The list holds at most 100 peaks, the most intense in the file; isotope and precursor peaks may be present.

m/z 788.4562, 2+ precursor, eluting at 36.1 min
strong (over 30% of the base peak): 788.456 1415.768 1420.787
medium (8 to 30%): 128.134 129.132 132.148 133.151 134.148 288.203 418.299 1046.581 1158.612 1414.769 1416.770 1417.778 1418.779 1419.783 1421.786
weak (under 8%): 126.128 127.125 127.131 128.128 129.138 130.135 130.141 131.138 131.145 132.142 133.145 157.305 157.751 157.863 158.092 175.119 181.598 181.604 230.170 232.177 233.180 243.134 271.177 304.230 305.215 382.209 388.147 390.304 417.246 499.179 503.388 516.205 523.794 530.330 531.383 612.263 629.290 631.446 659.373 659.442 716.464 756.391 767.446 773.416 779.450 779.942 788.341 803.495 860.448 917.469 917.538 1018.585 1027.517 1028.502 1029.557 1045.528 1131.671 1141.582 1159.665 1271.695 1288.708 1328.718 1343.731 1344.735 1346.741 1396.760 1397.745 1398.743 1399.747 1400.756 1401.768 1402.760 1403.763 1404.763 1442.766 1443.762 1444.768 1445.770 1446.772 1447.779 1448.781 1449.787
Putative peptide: [+304.2071]-LLQGSNEIELR
Confidence: very strong, 99%
Alternatives: none
PTMs: a TMTpro tag on the N-terminus; Calculated mass: 1574.8953 Da; Precursor error: +1.6 ppm; Cleavages seen: 10 of 10; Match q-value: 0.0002; Source protein: Collagen alpha-1(I) chain (Col1a1, P11087); Location: 1378-1388; Taxon: Mus musculus; Peptide ends: one end was not made by the enzyme; Residues the ladder does not order: none
Labelled peaks:
126.128,reporter ion
127.125,reporter ion
127.131,reporter ion
128.128,reporter ion
128.134,reporter ion
129.132,reporter ion
129.138,reporter ion
130.135,reporter ion
130.141,reporter ion
131.138,reporter ion
131.145,reporter ion
132.142,reporter ion
132.148,reporter ion
133.145,reporter ion
133.151,reporter ion
134.148,reporter ion
158.092,y1-NH3
175.119,y1
243.134,int. EI
271.177,y2-NH3
288.203,y2
305.215,cleaved tag
388.147,int. GSNE
390.304,a1
417.246,y3
418.299,b1
503.388,a2
530.330,y4
531.383,b2
631.446,a3
659.373,y5
659.442,b3
716.464,b4
756.391,y6-NH3
773.416,y6
779.450,p-H2O++
779.942,p-NH3++
788.456,p++
803.495,b5
860.448,y7
917.469,y8
917.538,b6
1018.585,a7
1027.517,y9-H2O
1028.502,y9-NH3
1029.557,b7-NH3
1045.528,y9
1046.581,b7
1131.671,a8
1141.582,y10-NH3
1158.612,y10
1159.665,b8
1288.708,b9

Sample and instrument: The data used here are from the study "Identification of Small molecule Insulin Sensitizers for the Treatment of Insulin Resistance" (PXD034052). organism=Mus musculus. Recorded for this sample: multiplex: pooled TMTpro-16plex channels of mixed experimental conditions. Digestion protease: trypsin. Run on Orbitrap Eclipse, fragmented with HCD.